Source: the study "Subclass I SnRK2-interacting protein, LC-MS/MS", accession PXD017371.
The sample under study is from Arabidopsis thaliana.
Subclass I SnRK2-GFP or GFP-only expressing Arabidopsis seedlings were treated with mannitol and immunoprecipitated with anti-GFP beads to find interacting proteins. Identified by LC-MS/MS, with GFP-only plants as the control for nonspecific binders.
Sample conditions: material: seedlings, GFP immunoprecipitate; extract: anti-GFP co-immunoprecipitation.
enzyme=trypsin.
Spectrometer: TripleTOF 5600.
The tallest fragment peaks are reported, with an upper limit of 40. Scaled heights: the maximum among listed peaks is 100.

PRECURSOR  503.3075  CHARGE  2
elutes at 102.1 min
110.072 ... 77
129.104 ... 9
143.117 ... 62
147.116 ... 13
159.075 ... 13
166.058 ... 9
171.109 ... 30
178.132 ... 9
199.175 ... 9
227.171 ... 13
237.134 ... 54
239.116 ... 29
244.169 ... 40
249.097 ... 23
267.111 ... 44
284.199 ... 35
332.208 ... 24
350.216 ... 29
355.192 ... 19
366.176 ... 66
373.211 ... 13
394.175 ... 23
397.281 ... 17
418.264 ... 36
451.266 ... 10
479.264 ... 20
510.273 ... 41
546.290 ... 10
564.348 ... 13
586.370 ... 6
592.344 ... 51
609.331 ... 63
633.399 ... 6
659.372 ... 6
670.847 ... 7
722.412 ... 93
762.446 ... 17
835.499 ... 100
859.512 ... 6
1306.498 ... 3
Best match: AVILVHEPK
Confidence: firm, 99%
PTMs: none
Formula: C47H80N12O12
Error: -1.4 ppm
Share of listed intensity explained: 75%
Cleavages seen: 7 of 8
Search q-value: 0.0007
Order not fixed by the main ion series: A1-V2
Identified fragments: 110.072 (H immonium), 129.104 (y1-H2O), 143.117 (a2), 237.134 (int(VH)), 239.116 (int(HE-CO)), 244.169 (y2), 249.097 (int(HE-H2O)), 267.111 (int(HE)), 284.199 (b3), 350.216 (int(LVH)), 355.192 (y3-H2O), 366.176 (int(VHE)), 373.211 (y3), 397.281 (b4), 479.264 (int(LVHE)), 510.273 (y4), 609.331 (y5), 633.399 (b6), 722.412 (y6), 762.446 (b7), 835.499 (y7), 859.512 (b8)